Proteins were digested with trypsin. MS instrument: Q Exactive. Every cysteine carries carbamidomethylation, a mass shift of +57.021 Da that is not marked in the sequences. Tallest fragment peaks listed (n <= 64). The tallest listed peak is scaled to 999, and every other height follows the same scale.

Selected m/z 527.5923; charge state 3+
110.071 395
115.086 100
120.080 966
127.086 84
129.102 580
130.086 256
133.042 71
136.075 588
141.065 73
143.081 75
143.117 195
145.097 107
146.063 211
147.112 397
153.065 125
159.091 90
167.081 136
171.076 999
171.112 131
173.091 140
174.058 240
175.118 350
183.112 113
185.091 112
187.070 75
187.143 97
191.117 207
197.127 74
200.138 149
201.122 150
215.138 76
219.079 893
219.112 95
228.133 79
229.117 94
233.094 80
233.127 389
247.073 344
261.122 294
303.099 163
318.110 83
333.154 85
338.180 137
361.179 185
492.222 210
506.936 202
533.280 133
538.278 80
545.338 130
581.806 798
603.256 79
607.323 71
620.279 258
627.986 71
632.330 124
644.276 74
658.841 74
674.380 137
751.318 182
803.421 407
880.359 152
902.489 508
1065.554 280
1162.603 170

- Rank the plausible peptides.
  DMATPYVEELREK
Confidence: very high
Runners-up: nothing close

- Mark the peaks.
    129.102 y1-H2O
  130.086 y1-NH3
  136.075 imm. Y
  147.112 y1
  219.079 a2
  247.073 b2
  318.110 b3
  533.280 y8^2
  545.338 y4
  581.806 y9^2
  632.330 y10^2
  658.841 y11-H2O^2
  674.380 y5
  803.421 y6
  902.489 y7
  1065.554 y8
  1162.603 y9

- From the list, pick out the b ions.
  b2 and b3.

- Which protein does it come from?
  Apolipoprotein A-IV-like (LOC115566727, A0A671WJF9), residues 220 to 232.

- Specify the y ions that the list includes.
  y1, y4, y5, y6, y7, y8, y9 and y10.

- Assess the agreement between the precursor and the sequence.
  The mass error is -0.1 ppm, as the calculated m/z is 527.5923.